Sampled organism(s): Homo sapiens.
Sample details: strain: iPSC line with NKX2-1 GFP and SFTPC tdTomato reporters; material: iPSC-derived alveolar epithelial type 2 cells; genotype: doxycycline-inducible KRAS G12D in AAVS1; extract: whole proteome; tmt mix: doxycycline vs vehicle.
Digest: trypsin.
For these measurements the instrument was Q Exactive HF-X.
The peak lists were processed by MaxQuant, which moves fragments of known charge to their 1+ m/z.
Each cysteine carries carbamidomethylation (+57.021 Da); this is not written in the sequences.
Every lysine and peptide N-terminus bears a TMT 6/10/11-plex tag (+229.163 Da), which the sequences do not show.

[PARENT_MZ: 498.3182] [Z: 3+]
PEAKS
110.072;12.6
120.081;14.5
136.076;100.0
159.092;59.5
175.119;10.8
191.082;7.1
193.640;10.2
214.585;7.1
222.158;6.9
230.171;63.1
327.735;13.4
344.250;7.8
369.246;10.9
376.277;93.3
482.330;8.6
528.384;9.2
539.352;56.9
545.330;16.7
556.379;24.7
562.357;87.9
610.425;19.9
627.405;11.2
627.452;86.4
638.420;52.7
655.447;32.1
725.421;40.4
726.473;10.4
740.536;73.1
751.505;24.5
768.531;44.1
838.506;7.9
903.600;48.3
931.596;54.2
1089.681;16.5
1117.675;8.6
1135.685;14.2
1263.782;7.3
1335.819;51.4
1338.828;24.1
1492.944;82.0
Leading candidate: RLGVLYWK
Estimated confidence: 99%
Alternatives: none
Chemical formula: C67[13C]8H119N15[15N]2O14
Calculated mass: 1491.9331 Da
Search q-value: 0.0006
Source protein: Acireductone dioxygenase (ADI1, Q9BV57)
Position in protein: 33-40
Protein's organism: Homo sapiens
Residues the ladder does not order: L2-G3
Peaks accounted for: 136.076 = immonium Y | 159.092 = immonium W | 193.640 = b1++ | 230.171 = intact tag | 376.277 = y1 | 482.330 = b2-NH3 | 528.384 = a3 | 539.352 = b3-NH3 | 545.330 = y2-NH3 | 556.379 = b3 | 562.357 = y2 | 627.452 = a4 | 638.420 = b4-NH3 | 655.447 = b4 | 725.421 = y3 | 740.536 = a5 | 751.505 = b5-NH3 | 768.531 = b5 | 838.506 = y4 | 903.600 = a6 | 931.596 = b6 | 1089.681 = a7 | 1117.675 = b7 | 1492.944 = prec